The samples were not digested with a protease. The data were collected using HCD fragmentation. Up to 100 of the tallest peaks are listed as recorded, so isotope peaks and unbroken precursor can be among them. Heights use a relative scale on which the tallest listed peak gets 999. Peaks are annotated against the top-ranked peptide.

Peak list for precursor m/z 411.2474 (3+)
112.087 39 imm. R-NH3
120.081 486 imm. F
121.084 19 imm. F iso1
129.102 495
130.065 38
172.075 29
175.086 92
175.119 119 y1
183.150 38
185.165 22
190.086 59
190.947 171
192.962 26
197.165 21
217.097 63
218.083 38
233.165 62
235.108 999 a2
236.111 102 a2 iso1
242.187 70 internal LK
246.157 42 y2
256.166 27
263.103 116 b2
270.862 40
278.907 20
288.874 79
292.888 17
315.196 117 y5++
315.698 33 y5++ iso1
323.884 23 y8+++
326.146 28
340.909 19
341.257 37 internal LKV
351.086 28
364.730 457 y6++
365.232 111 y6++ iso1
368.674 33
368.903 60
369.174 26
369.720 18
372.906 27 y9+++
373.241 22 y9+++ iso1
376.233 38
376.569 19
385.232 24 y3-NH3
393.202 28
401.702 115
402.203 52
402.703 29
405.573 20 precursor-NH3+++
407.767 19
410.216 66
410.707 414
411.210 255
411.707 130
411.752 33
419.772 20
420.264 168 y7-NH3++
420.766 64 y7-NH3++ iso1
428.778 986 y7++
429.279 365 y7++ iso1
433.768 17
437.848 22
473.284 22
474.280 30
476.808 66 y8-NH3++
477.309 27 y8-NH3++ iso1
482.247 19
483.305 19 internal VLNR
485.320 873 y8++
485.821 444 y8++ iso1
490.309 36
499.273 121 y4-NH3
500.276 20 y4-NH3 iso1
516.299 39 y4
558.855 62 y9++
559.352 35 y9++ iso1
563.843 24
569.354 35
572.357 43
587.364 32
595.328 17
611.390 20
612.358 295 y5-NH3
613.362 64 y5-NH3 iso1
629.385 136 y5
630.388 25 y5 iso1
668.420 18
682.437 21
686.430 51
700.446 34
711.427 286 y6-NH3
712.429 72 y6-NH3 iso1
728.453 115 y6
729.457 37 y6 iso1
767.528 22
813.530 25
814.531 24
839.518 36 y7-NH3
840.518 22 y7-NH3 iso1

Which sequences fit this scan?
DFLKVLNRAR
Match probability: 0.99